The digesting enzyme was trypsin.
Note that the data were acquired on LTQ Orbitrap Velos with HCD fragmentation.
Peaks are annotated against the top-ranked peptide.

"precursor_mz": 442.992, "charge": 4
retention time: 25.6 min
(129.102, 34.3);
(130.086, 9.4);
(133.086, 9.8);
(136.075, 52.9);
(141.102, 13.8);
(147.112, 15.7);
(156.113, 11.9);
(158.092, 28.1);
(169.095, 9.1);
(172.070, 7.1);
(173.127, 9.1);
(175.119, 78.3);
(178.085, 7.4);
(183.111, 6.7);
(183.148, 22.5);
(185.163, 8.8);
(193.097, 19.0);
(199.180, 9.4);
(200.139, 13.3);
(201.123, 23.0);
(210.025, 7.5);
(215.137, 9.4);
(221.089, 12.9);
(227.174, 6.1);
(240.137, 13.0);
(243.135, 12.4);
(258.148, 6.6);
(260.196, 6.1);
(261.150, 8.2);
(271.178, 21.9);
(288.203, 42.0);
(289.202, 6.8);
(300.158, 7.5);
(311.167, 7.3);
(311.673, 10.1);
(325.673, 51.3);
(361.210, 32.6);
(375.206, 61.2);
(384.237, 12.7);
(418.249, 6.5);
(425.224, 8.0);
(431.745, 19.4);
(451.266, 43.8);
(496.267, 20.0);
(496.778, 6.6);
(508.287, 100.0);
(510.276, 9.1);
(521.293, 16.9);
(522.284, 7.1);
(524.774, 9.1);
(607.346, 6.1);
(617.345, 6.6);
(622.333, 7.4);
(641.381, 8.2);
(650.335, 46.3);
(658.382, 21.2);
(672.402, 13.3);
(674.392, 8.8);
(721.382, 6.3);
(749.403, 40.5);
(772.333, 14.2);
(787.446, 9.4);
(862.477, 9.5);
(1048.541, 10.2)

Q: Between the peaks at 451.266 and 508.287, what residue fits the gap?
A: A residue mass of 57.021, that of glycine (G), matches the observed gap of 57.021.

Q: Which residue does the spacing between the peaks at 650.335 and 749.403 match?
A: The gap comes to 99.068. The residue that fits is valine (V), residue mass 99.068.

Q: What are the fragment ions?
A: 175.119 (y1 +R), 288.203 (y2 +L), 451.266 (y3 +Y), 508.287 (y4 +G), 607.346 (y5 +V), 384.237 (b3 +NIR), 521.293 (b4 +H), 261.150 (b4++), 650.335 (b5 +E), 325.673 (b5++), 749.403 (b6 +V), 375.206 (b6++), 862.477 (b7 +L), 431.745 (b7++), 496.267 (b8++ +E), 1048.541 (b9 +G), 524.774 (b9++), 158.092 (y1-NH3), 271.178 (y2-NH3), 622.333 (b11-H2O++), 200.139 (a2), 172.070 (int GN), 215.137 (int LE-CO), 243.135 (int LE), 136.075 (immonium Y)

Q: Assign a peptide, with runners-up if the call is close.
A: NIRHEVLEGNVGYLR - confident, 99%